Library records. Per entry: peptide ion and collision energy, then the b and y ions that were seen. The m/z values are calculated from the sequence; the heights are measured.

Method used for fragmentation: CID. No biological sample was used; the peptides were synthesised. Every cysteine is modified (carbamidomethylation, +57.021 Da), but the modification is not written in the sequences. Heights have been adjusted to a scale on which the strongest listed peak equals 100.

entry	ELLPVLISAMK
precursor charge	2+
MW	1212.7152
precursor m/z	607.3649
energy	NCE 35
(243.134; 15) [b2]
(278.153; 1) [y2]
(349.190; 2) [y3]
(356.218; 14) [b3]
(429.760; 95) [y8^2+]
(436.222; 43) [y4]
(486.302; 21) [y9^2+]
(549.307; 21) [y5]
(552.339; 1) [b5]
(662.391; 21) [y6]
(665.423; 2) [b6]
(761.459; 16) [y7]
(778.507; 3) [b7]
(858.512; 100) [y8]
(971.596; 12) [y9]
(1067.617; 1) [b10]

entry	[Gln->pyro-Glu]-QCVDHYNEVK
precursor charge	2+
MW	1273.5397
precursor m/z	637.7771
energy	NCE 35
(246.181; 36) [y2]
(272.070; 33) [b2]
(312.116; 2) [b5^2+]
(326.669; 4) [y5^2+]
(371.138; 10) [b3]
(375.224; 5) [y3]
(395.198; 35) [y6^2+]
(450.669; 3) [b7^2+]
(452.712; 67) [y7^2+]
(486.165; 5) [b4]
(489.267; 34) [y4]
(502.246; 17) [y8^2+]
(515.190; 7) [b8^2+]
(564.724; 9) [b9^2+]
(582.261; 4) [y9^2+]
(623.224; 83) [b5]
(652.330; 100) [y5]
(786.288; 26) [b6]
(789.389; 28) [y6]
(900.331; 15) [b7]
(904.416; 100) [y7]
(1003.484; 4) [y8]
(1029.373; 74) [b8]
(1128.442; 57) [b9]

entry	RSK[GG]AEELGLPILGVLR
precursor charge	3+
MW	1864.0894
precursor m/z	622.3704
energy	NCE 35
(244.140; 1) [b2]
(288.203; 1) [y2]
(384.261; 37) [y7^2+]
(387.271; 3) [y3]
(408.204; 1) [b6^2+]
(440.803; 3) [y8^2+]
(444.293; 26) [y4]
(464.746; 17) [b7^2+]
(493.257; 14) [b8^2+]
(525.855; 3) [y10^2+]
(549.799; 87) [b9^2+]
(557.377; 17) [y5]
(590.377; 1) [y11^2+]
(598.325; 6) [b10^2+]
(654.898; 8) [y12^2+]
(670.461; 5) [y6]
(686.358; 3) [b5]
(711.409; 20) [b12^2+]
(739.920; 3) [b13^2+]
(767.514; 100) [y7]
(789.454; 3) [b14^2+]
(815.401; 3) [b6]
(880.598; 3) [y8]
(928.485; 1) [b7]
(937.619; 11) [y9]
(985.506; 4) [b8]
(1098.590; 17) [b9]

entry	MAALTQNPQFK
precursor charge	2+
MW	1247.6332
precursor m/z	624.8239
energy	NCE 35
(203.085; 8) [b2]
(274.122; 46) [b3]
(387.206; 16) [b4]
(431.725; 8) [y7^2+]
(488.254; 7) [b5]
(519.293; 5) [y4]
(523.785; 19) [y9^2+]
(559.304; 7) [y10^2+]
(616.312; 26) [b6]
(862.442; 100) [y7]
(975.526; 32) [y8]
(1046.563; 26) [y9]
(1117.600; 4) [y10]